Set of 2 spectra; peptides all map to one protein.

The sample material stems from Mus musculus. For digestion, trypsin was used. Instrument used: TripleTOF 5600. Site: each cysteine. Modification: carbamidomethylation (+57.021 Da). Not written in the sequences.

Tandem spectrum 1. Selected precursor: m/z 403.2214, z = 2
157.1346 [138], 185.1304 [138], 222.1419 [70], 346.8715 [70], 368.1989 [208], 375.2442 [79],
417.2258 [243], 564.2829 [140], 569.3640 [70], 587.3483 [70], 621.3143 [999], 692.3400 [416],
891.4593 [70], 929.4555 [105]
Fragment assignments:
417.23: y3
564.28: y4
621.31: y5
692.34: y6
185.13: b2
157.13: a2
Leading candidate: LAGFNQR
Est. probability: 99%
Competing matches: none found

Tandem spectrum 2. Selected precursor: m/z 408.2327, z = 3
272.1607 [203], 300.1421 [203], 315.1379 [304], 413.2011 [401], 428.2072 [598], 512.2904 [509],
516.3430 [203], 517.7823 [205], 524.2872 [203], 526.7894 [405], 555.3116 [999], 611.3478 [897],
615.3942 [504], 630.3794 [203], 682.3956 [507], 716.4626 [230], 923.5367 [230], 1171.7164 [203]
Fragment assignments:
512.29: y4
611.35: y5
682.40: y6
923.54: y8
526.79: y9 2+
555.31: y10 2+
428.21: b4
517.78: y9-H2O 2+
272.16: a3
Leading candidate: LGEQIAVVHEK
Est. probability: 99%
Competing matches: none found

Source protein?
Utrophin (Utrn, E9Q6R7).